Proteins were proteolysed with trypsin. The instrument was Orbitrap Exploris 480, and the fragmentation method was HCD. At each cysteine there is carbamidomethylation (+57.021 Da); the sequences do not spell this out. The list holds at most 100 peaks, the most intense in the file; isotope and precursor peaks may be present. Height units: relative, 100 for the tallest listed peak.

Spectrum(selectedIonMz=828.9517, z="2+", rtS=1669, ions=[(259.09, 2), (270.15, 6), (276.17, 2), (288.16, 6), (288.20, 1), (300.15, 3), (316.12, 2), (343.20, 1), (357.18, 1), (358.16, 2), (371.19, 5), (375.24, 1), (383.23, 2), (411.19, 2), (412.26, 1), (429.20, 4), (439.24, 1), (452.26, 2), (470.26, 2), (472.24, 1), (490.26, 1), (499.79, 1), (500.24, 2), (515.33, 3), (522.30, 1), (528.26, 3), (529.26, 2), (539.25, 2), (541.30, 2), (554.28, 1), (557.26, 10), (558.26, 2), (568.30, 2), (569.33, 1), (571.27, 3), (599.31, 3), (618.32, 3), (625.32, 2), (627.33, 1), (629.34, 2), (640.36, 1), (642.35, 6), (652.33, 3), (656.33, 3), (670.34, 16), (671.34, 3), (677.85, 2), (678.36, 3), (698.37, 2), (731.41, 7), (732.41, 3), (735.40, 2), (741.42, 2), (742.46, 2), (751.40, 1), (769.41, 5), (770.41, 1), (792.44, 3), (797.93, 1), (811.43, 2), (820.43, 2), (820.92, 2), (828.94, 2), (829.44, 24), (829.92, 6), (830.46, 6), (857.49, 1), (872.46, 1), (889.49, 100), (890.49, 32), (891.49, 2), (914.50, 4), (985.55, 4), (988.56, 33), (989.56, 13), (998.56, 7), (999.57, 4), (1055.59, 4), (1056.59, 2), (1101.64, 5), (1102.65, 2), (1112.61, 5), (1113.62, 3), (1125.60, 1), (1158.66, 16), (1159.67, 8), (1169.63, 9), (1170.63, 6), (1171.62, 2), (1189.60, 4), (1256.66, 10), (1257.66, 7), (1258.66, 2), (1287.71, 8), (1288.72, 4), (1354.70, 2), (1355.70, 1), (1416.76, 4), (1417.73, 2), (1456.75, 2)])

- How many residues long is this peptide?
  Peptide length = 17 residues.

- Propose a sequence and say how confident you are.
  SISLSGGGPAVIQDVTR
Est. probability: 0.99
Also possible: none close

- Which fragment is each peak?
  270.15: b3-H2O, 276.17: y2, 288.16: b3, 375.24: y3, 383.23: b4-H2O, 470.26: b5-H2O, 490.26: y4, 499.79: y9++, 618.32: y5, 731.41: y6, 732.41: y6 iso1, 820.43: prec-NH3++, 998.56: y9, 999.57: y9 iso1, 1055.59: y10, 1056.59: y10 iso1, 1112.61: y11, 1113.62: y11 iso1, 1169.63: y12, 1170.63: y12 iso1, 1256.66: y13, 1257.66: y13 iso1, 1258.66: y13 iso2
Another precursor seems to contribute: LLDQGM(ox)AGDNIGALVR (2+, m/z 829.93): 515.33: y5, 742.46: y7, 857.49: y8, 914.50: y9, 985.55: y10, 1189.60: y12